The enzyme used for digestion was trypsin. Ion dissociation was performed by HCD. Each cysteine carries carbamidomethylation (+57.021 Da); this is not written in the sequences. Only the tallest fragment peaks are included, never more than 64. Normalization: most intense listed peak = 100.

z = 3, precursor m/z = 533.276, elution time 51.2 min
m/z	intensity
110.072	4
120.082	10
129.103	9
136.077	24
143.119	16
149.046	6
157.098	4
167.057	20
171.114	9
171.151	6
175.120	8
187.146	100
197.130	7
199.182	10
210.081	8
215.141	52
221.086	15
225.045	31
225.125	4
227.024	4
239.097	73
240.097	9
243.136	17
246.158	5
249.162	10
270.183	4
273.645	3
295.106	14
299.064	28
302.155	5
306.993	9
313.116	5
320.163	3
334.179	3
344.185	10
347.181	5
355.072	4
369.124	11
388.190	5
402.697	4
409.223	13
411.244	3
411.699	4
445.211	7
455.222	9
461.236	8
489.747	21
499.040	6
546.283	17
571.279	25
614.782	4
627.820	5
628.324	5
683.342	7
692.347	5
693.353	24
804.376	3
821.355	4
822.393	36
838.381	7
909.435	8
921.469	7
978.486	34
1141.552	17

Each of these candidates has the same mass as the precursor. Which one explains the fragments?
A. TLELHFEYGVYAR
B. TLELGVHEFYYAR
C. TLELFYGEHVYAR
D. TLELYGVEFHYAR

D. Matched fragment ions of the b and y series: 9 for A, 9 for B, 9 for C and 19 for D.

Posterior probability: 99%
What each peak is:
y1: 175.12
y2: 246.16
y3: 409.22
y4: 546.28
y4++: 273.65
y5: 693.35
y5++: 347.18
y6: 822.39
y6++: 411.70
y7: 921.47
y7++: 461.24
y8: 978.49
y8++: 489.75
y9: 1141.55
y9++: 571.28
y10++: 627.82
y11++: 692.35
b2: 215.14
b3: 344.19
y6-H2O++: 402.70
y11-H2O++: 683.34
b2-H2O: 197.13
a2: 187.15
GV-CO internal: 129.10
GV internal: 157.10
LE-H2O internal: 225.13
LE internal: 243.14
YGV internal: 320.16
LYG internal: 334.18
imm H: 110.07
imm F: 120.08
imm Y: 136.08
y10++ 13C: 628.32